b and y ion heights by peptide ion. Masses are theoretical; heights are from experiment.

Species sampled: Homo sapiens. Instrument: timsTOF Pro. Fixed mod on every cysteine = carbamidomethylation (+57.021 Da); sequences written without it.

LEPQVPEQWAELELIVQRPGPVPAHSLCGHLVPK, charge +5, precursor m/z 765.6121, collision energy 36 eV
468.245, 55 [b4] / 567.314, 27 [b5] / 574.306, 100 [y10^2] /
650.398, 77 [y6] / 664.366, 36 [b6] / 833.448, 61 [y16^2] /
1010.545, 31 [y9] / 1081.604, 54 [y20^2] / 1138.146, 35 [y21^2] /
1178.584, 26 [b10]

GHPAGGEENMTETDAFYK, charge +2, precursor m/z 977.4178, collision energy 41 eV
292.140, 18 [b3] / 420.199, 51 [b5] / 457.245, 81 [y3] /
528.282, 62 [y4] / 606.263, 61 [b7] / 744.356, 100 [y6] /
849.349, 38 [b9] / 873.399, 60 [y7] / 980.389, 64 [b10] /
1081.437, 18 [b11] / 1210.479, 65 [b12] / 1348.573, 78 [y11]

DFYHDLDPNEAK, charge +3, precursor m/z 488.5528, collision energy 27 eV
461.235, 43 [y4] / 519.746, 42 [y9^2] / 558.288, 100 [y5] /
601.278, 49 [y10^2] / 673.315, 31 [y6] / 678.252, 36 [b5] /
786.399, 18 [y7] / 791.336, 27 [b6] / 901.426, 29 [y8] /
906.363, 33 [b7]

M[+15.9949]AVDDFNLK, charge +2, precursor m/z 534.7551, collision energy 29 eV
374.240, 81 [y3] / 433.175, 83 [b4] / 521.308, 87 [y4] /
695.271, 8 [b6] / 751.362, 46 [y6] / 850.430, 100 [y7]

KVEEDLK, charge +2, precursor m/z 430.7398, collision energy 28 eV
260.197, 18 [y2] / 375.224, 19 [y3] / 486.256, 16 [b4] /
504.266, 53 [y4] / 601.283, 19 [b5] / 633.309, 54 [y5] /
714.367, 10 [b6] / 732.377, 100 [y6]

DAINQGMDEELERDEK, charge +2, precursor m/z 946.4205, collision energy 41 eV
300.155, 86 [b3] / 414.198, 100 [b4] / 547.283, 99 [y4] /
599.278, 85 [b6] / 918.453, 62 [y7] / 1047.495, 66 [y8] /
1162.522, 81 [y9] / 1350.584, 72 [y11]

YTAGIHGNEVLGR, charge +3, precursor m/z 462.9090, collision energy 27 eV
441.233, 100 [y8^2] / 561.804, 66 [y11^2] / 573.336, 74 [y5] /
643.320, 65 [b6] / 687.378, 54 [y6] / 744.400, 90 [y7] /
881.459, 67 [y8] / 1122.601, 57 [y11]

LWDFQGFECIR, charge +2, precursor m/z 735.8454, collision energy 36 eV
288.203, 60 [y2] / 415.198, 74 [b3] / 448.234, 100 [y3] /
562.266, 62 [b4] / 577.276, 57 [y4] / 690.325, 90 [b5] /
724.345, 31 [y5] / 781.366, 94 [y6] / 894.414, 7 [b7] /
909.425, 8 [y7] / 1056.493, 89 [y8] / 1171.520, 79 [y9] /
1357.599, 56 [y10]

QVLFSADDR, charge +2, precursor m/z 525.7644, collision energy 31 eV
290.146, 38 [y2] / 405.173, 56 [y3] / 476.210, 46 [y4] /
563.242, 42 [y5] / 710.310, 91 [y6] / 823.394, 100 [y7] /
922.463, 22 [y8]

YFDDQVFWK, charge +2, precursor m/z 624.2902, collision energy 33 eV
311.139, 58 [b2] / 333.192, 49 [y2] / 480.261, 42 [y3] /
579.329, 44 [y4] / 669.251, 40 [b5] / 707.388, 36 [y5] /
822.414, 38 [y6] / 937.441, 100 [y7] / 1084.510, 47 [y8]

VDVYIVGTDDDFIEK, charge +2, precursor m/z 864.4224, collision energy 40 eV
314.171, 100 [b3] / 389.239, 60 [y3] / 477.234, 56 [b4] /
536.308, 71 [y4] / 590.318, 59 [b5] / 651.335, 81 [y5] /
689.387, 41 [b6] / 766.362, 65 [y6] / 982.436, 29 [y8] /
1039.458, 49 [y9] / 1138.526, 77 [y10] / 1251.610, 87 [y11]